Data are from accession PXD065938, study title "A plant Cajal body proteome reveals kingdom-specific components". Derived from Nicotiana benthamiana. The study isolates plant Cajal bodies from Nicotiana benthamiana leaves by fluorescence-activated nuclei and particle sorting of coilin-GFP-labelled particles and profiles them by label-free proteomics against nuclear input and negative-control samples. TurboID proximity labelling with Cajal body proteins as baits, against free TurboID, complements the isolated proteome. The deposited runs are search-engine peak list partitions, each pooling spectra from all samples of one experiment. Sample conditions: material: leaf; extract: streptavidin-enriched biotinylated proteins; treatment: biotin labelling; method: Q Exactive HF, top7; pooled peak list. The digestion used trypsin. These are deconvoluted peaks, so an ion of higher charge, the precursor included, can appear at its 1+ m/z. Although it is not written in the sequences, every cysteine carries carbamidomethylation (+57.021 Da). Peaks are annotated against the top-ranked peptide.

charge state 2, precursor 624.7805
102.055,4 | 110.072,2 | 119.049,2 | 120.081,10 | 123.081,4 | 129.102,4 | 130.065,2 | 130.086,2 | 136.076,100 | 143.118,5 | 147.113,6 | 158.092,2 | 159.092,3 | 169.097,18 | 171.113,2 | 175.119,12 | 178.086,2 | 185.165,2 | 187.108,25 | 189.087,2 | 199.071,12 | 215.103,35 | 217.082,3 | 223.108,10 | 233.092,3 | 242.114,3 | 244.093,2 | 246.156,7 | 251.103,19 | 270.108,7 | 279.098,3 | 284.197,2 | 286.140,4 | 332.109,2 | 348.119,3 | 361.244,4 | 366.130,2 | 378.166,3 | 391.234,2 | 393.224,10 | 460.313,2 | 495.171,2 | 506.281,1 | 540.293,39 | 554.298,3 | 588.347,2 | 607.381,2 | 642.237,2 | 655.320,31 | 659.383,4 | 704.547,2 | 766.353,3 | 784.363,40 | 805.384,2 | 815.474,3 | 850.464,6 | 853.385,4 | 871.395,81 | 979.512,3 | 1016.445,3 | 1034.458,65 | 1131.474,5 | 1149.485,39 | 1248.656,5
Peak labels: [(136.076, "imm Y"), (871.395, "y7"), (1034.458, "y8"), (784.363, "y6"), (540.293, "y4"), (1149.485, "y9"), (215.103, "b2"), (655.320, "y5"), (187.108, "a2"), (251.103, "int. YS"), (175.119, "y1"), (199.071, "int. SE-H2O"), (223.108, "int. YS-CO"), (120.081, "imm F"), (393.224, "y3"), (246.156, "y2"), (1131.474, "y9-H2O"), (853.385, "y7-H2O"), (102.055, "imm E"), (766.353, "y6-H2O"), (233.092, "int. YS-H2O"), (1016.445, "y8-H2O"), (279.098, "int. DY"), (378.166, "b3"), (217.082, "int. SE"), (348.119, "int. DYS-H2O"), (495.171, "int. DYSE"), (332.109, "int. SED"), (189.087, "int. SE-CO"), (366.130, "int. DYS"), (158.092, "y1-NH3")]
Best hit: VDYSEDFFAR (0.99)
Mods: none
Calculated mass: 1247.5459 Da
Backbone bonds with an ion: 9 of 9
Precursor neutral mass: 1247.546 Da
Order not fixed by the main ion series: none